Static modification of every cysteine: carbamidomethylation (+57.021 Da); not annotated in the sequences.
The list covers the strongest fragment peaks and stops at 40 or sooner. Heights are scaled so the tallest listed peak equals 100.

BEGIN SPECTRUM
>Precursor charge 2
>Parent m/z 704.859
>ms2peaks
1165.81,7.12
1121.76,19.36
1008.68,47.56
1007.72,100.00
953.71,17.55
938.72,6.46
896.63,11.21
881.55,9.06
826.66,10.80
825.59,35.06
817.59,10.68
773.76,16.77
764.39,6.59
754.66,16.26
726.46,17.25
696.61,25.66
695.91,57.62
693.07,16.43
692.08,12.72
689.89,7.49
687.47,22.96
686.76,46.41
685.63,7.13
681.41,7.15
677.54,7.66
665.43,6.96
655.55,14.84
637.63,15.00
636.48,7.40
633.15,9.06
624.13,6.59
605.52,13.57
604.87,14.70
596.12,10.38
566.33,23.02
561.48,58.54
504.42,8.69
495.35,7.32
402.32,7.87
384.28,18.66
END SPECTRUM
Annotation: 1007.72 = y_9; 504.42 = y_9^2+; 1165.81 = y_11 +GT; 633.15 = y_12^2+ +V; 402.32 = b_5; 624.13 = y_12-H2O^2+; 384.28 = b_5-H2O; 655.55 = y_5 or b_8; 754.66 = b_9 or y_6; 695.91 = precursor-H2O^2+; 1008.68 = y_9 isotope
Best hit: GSVGTPGVVDTTYR
Conf.: 90%
Other candidates: none
Calculated monoisotopic mass: 1407.6994 Da | Cleavages seen: 3 of 13 | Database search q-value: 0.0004 | Source protein: Carbonic anhydrase (SELMODRAFT_147542, D8RJ33) | Location: 34-47 | Species: Selaginella moellendorffii | Stretches of unproven order: G1-S2, G4-T5, P6-R14

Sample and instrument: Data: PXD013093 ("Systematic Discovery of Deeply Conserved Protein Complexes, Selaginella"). Source species: Selaginella moellendorffii. Sample details: run type: fraction series; material: green tissue; extract: native protein extract, size exclusion chromatography; fraction: SEC fraction 33. The digestion used trypsin. Data acquired on Orbitrap Fusion Lumos. The fragment scans are low resolution (about ±0.5 m/z).